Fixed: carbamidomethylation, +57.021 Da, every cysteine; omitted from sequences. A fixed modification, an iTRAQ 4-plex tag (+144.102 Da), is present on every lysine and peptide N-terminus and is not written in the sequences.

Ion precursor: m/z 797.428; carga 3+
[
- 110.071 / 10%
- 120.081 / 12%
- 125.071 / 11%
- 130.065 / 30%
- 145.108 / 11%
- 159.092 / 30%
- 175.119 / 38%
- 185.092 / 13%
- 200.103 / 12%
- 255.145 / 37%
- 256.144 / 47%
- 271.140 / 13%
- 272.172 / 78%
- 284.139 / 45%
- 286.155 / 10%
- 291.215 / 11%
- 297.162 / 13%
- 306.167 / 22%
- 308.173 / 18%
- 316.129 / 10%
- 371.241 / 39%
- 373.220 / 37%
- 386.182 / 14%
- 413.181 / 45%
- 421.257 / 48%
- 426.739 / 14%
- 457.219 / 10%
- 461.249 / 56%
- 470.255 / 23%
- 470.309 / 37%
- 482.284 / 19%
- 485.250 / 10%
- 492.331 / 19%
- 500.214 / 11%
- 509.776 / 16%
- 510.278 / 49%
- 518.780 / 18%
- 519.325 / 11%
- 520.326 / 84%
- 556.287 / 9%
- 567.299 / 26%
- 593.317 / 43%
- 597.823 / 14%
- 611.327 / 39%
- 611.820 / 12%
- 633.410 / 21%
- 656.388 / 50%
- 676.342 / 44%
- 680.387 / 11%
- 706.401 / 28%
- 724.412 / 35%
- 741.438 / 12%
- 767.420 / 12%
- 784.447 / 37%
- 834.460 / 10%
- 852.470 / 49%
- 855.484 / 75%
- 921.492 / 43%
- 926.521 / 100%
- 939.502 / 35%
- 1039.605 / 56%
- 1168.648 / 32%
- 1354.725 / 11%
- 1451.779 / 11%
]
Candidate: LDHTLQSPWEIAAQWVVPR (confident, 99%)
PTMs: only the fixed ones
Cleavages seen: 17 of 18
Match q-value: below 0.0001
Protein match: Glycosaminoglycan xylosylkinase (Fam20b, Q8VCS3)
Measured neutral mass: 2389.262 Da
Annotated peaks:
- 175.119: y1 +R
- 272.172: y2 +P
- 371.241: y3 +V
- 470.309: y4 +V
- 656.388: y5 +W
- 784.447: y6 +Q
- 855.484: y7 +A
- 926.521: y8 +A
- 1039.605: y9 +I
- 1168.648: y10 +E
- 1354.725: y11 +W
- 1451.779: y12 +P
- 373.220: b2 +LD
- 510.278: b3 +H
- 611.327: b4 +T
- 306.167: b4 2+
- 724.412: b5 +L
- 852.470: b6 +Q
- 426.739: b6 2+
- 939.502: b7 +S
- 470.255: b7 2+
- 518.780: b8 2+ +P
- 611.820: b9 2+ +W
- 676.342: b10 2+ +E
- 255.145: y2-NH3
- 767.420: y6-NH3
- 593.317: b4-H2O
- 297.162: b4-H2O 2+
- 706.401: b5-H2O
- 834.460: b6-H2O
- 921.492: b7-H2O
- 461.249: b7-H2O 2+
- 509.776: b8-H2O 2+
- 482.284: a3
- 185.092: SP internal
- 200.103: AQ internal
- 256.144: PW-CO internal
- 271.140: AAQ internal
- 284.139: PW internal
- 286.155: WV internal
- 316.129: WE internal
- 386.182: AQW internal
- 413.181: PWE internal
- 457.219: AAQW internal
- 485.250: AQWV internal
- 500.214: SPWE internal
- 110.071: imm. H
- 159.092: imm. W
- 145.108: intact tag

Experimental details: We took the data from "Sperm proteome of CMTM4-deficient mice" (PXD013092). Organism of origin: Mus musculus. Recorded for this sample: material: sperm; itraq mix: Cmtm4 knockout and wild type. The protease used was trypsin. Recorded on Q Exactive.